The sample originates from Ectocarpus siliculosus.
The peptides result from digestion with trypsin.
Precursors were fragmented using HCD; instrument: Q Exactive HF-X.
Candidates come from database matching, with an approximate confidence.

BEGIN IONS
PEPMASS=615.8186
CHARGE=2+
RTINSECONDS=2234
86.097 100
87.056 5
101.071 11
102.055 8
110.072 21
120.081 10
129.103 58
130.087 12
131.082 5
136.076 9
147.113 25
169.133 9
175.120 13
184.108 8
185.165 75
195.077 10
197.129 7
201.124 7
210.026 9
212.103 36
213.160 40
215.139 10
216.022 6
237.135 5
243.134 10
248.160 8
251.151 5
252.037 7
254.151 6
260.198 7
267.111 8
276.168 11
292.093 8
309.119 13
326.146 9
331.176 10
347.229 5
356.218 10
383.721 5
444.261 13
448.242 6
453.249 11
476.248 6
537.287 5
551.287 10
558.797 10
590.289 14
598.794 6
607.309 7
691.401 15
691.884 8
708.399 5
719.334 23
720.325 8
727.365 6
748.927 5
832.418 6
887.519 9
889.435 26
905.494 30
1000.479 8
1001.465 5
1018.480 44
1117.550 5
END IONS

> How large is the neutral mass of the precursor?
A neutral mass of 1229.623 Da follows from (m/z − 1.00728) × 2.

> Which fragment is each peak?
y1	175.120
y2	276.168
y4	476.248
y5	590.289
y6	719.334
y7	832.418
y8	889.435
y9	1018.480
y10	1117.550
b2	213.160
y9-H2O	1000.479
y9-NH3	1001.465
a2	185.165
parent-NH3++	607.309
IE-CO internal	215.139
IE internal	243.134
Imm-L/I	86.097
Imm-N	87.056
Imm-E	102.055

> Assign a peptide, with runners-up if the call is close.
IVQ(deam)GIENAETR [0.99]

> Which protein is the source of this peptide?
ATP synthase subunit b, chloroplastic (atpF, D1J795), residues 51 to 61.

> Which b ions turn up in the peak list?
b2.

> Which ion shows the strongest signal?
The signal at m/z 86.097 is annotated Imm-L/I: the immonium ion of leucine or isoleucine.